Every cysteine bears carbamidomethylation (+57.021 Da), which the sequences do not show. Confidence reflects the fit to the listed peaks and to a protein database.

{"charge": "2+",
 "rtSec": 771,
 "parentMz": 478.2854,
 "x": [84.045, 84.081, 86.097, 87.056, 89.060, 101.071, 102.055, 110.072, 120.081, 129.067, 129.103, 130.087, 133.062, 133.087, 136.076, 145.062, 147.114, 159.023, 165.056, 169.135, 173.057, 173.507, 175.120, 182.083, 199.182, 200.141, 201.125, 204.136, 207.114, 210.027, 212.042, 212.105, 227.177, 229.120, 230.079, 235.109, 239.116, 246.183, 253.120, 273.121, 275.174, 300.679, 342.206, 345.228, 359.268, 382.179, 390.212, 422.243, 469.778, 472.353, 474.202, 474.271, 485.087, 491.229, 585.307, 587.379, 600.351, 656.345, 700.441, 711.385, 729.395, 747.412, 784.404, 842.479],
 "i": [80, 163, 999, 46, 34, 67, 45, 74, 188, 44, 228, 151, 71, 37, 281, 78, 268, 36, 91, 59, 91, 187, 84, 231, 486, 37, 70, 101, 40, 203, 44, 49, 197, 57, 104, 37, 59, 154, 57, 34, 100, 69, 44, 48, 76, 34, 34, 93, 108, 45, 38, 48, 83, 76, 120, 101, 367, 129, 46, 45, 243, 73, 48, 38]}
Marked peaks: 84.05 (E-H2O immonium); 86.10 (L/I immonium); 101.07 (Q immonium); 102.06 (E immonium); 175.12 (y1); 199.18 (a2); 227.18 (b2); 300.68 (y5 2+); 390.21 (y3); 600.35 (y5); 711.39 (y6-H2O); 729.40 (y6); 842.48 (y7)
Peptide matches: {"IIEPLQSR": 0.99}
Theoretical neutral mass: 954.5498 Da | Error: +6.7 ppm | Cleavages seen: 5 of 7 | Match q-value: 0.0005 | Source protein: Replication factor C subunit 4 (RFC4, P40339) | Residues: 150-157 | Precursor neutral mass: 954.556 Da

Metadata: The sample was obtained from Saccharomyces cerevisiae. Proteins were subjected to digestion with trypsin. Which fragmentation method? HCD.